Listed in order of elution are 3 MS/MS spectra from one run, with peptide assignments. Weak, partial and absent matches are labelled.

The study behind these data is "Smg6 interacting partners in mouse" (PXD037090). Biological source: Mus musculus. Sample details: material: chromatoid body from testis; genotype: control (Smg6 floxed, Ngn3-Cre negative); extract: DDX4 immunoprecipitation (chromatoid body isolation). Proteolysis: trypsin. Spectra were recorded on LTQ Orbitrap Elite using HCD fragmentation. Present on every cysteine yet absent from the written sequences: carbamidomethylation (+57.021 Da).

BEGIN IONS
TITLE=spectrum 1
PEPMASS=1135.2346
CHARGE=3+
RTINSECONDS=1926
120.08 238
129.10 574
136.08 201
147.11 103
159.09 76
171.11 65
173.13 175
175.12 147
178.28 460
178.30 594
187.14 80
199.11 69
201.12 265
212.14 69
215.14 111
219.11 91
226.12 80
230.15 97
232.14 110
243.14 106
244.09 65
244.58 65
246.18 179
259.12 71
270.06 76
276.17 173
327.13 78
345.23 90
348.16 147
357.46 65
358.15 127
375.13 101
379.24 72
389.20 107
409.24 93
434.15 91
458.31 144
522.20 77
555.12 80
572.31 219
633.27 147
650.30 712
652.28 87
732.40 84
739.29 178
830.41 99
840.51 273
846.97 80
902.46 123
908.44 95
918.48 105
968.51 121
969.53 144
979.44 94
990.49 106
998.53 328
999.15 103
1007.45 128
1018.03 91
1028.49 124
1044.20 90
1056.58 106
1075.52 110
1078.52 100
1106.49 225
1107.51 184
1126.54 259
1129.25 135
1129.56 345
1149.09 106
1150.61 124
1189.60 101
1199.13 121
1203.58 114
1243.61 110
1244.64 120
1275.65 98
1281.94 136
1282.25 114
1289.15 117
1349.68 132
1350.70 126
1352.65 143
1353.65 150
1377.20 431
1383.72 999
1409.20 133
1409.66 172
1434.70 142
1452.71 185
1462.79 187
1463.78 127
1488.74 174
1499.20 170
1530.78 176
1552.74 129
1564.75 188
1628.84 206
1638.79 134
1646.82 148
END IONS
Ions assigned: 147.11: y1 +K | 246.18: y2 +V | 409.24: y3 +Y | 572.31: y4 +Y | 998.53: y8 | 1462.79: y12 | 968.51: y16++ | 1149.09: y19++ +FVD | 1377.20: y23++ | 1434.70: y24++ +D | 276.17: b2 +KF | 650.30: b5 +MQD | 1007.45: b8 +PME | 1106.49: b9 +V | 1352.65: b11 +FV | 129.10: y1-H2O | 389.20: b3-H2O | 633.27: b5-NH3 | 1488.74: b25-H2O++ | 979.44: a8 | 358.15: internal PME | 375.13: internal MQD | 522.20: internal FMQD | 120.08: F immonium | 136.08: Y immonium | 1353.65: b11 13C
Top hit: KFMQDPMEVFVDDETKLTLHGLQQYYVK at M+1 (0.90)

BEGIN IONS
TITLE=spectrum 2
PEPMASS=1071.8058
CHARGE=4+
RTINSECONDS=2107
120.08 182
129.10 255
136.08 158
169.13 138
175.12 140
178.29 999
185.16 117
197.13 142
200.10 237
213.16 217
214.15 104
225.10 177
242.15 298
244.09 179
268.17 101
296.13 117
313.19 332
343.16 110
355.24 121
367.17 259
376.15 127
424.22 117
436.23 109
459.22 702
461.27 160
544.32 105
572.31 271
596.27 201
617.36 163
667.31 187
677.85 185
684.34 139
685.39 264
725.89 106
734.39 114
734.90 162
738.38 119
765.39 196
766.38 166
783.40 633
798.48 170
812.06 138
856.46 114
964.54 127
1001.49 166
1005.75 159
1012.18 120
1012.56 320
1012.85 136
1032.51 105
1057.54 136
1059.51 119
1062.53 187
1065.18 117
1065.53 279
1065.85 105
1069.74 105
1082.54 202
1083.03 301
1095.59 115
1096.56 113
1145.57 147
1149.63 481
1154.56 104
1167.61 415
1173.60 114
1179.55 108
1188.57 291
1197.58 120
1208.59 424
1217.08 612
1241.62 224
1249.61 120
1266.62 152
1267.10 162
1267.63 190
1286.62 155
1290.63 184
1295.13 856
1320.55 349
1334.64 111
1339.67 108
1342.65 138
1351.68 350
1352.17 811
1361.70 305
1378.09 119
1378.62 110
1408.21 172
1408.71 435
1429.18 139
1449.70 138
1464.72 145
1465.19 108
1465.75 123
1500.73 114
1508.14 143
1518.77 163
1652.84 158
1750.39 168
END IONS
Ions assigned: 1149.63: y9 | 1361.70: y11 +PD | 1082.54: y18++ | 1188.57: y20++ +PD | 1217.08: y21++ +G | 1266.62: y22++ +V | 1295.13: y23++ +G | 1351.68: y24++ +L | 1408.21: y25++ +I | 1750.39: y31++ | 200.10: b2 +QA | 313.19: b3 +L | 684.34: b7 | 783.40: b8 +V | 1241.62: b12 | 129.10: y1-H2O | 1179.55: y20-H2O++ | 1208.59: y21-NH3++ | 1286.62: y23-NH3++ | 1342.65: y24-H2O++ | 424.22: b4-NH3 | 596.27: b6-NH3 | 667.31: b7-NH3 | 765.39: b8-H2O | 766.38: b8-NH3 | 244.09: internal GDA | 268.17: internal AVP | 296.13: internal GHT | 343.16: internal GDAV | 355.24: internal LLQ | 459.22: internal PVFD | 572.31: internal PVFDL | 685.39: internal PVFDLL | 120.08: F immonium | 1083.03: y18++ 13C | 1408.71: y25++ 13C
Top hit: QALQGDAVPVFDLLILGVGPDGHTCSLFPDHPLLQEREK at M+2 (0.90)

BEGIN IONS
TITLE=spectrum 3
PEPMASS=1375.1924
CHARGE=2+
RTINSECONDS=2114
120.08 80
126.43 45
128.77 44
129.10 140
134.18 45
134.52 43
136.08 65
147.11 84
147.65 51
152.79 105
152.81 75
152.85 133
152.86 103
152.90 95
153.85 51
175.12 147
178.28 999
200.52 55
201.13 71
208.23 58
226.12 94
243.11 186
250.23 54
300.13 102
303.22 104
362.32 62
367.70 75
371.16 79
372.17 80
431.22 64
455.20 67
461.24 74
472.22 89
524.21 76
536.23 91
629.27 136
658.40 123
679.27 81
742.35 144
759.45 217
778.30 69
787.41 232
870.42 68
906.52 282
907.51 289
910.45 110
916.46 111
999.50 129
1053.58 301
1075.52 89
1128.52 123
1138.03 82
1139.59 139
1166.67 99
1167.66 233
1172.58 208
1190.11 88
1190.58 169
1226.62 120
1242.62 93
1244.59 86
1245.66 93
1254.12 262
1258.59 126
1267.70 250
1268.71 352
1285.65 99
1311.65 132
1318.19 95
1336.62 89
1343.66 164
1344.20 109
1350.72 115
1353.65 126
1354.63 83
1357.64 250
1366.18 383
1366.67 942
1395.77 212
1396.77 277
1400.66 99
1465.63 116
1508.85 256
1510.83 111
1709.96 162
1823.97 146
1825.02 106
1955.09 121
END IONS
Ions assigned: 147.11: y1 +K | 303.22: y2 +R | 658.40: y5 +NQL | 759.45: y6 +T | 906.52: y7 +F | 1053.58: y8 +F | 1166.67: y9 +L | 1267.70: y10 +T | 1395.77: y11 +Q | 1508.85: y12 +L | 1139.59: y18++ | 1190.11: y19++ +T | 1254.12: y21++ +GA | 243.11: b2 +NQ | 300.13: b3 +G | 371.16: b4 +A | 472.22: b5 +T | 129.10: y1-H2O | 1465.63: b13-NH3 | 1366.18: p-H2O++ | 1366.67: p-NH3++ | 120.08: F immonium | 136.08: Y immonium | 907.51: y7 13C | 1268.71: y10 13C | 1396.77: y11 13C
Top hit: NQGATCYMN(+0.98)SLLQTLFFTNQLRK (0.50); else NQGATCYMNSLLQTLFFTNQLRK at M+1 (0.30); else NQGATCYMNSLLQ(+0.98)TLFFTNQLRK (0.05)
Deamidation and a 13C precursor both add about 1 Da.